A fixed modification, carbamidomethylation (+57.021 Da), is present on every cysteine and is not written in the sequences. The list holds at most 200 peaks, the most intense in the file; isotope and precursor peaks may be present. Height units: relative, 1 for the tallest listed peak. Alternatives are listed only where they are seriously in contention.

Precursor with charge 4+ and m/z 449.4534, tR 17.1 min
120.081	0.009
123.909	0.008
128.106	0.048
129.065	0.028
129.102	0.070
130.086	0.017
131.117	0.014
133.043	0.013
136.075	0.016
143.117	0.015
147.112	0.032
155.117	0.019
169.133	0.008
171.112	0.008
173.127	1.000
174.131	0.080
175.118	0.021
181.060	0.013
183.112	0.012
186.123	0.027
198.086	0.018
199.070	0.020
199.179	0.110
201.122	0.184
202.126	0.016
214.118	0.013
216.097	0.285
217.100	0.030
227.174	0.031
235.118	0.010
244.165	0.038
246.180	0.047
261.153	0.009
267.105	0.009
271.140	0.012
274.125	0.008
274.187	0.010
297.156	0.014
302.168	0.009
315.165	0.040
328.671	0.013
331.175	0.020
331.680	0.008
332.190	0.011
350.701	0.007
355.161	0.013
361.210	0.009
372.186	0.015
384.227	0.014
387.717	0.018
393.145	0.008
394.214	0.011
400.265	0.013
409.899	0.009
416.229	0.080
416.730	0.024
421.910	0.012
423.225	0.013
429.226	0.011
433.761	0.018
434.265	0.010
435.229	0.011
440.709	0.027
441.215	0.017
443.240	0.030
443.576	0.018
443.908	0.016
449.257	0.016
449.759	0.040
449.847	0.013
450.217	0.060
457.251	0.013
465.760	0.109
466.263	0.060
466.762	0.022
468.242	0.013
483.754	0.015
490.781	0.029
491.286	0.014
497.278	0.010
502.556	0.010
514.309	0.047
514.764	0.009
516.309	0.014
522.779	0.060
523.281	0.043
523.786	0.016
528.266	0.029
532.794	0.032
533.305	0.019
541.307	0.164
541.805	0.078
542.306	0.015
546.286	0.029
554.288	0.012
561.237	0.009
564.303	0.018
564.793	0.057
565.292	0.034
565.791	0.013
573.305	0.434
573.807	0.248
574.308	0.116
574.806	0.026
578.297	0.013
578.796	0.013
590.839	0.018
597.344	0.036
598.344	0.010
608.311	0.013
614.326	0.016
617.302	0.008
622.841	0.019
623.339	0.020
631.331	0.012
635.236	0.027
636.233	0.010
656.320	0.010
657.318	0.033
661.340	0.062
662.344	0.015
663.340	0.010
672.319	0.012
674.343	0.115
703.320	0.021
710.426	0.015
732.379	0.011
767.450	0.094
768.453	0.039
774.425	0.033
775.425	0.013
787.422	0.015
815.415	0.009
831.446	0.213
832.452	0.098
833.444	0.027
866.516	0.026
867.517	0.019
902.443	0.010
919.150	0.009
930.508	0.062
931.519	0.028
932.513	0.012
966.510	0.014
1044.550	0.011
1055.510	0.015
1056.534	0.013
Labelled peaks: 133.043 = imm. C(cam), 175.118 = y1, 274.125 = b2, 274.187 = y2, 435.229 = y7^2, 483.754 = y8^2, 516.309 = y4, 561.237 = y13^3, 614.326 = y5-NH3, 631.331 = y5, 672.319 = y11-H2O^2, 732.379 = y6, 966.510 = y8
Peptide candidates:
  LCCEEHPHTDEIVR | 0.90
Calculated monoisotopic mass: 1793.7825 Da; Intensity explained: 3%; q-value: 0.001; From protein: Conserved oligomeric Golgi complex subunit 2 (cogc-2, Q21444); Position in protein: 563-576; Species: Caenorhabditis elegans; Precursor neutral mass: 1793.784 Da; Order not fixed by the main ion series: C3-H6, E11-I12

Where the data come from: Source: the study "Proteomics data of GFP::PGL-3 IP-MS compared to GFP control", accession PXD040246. Organism of origin: Caenorhabditis elegans. The sample: material: embryos; treatment: heat stress (26 °C); extract: GFP-Trap immunoprecipitation. The peptides result from digestion with trypsin. MS/MS on Orbitrap Exploris 480, fragmentation by HCD.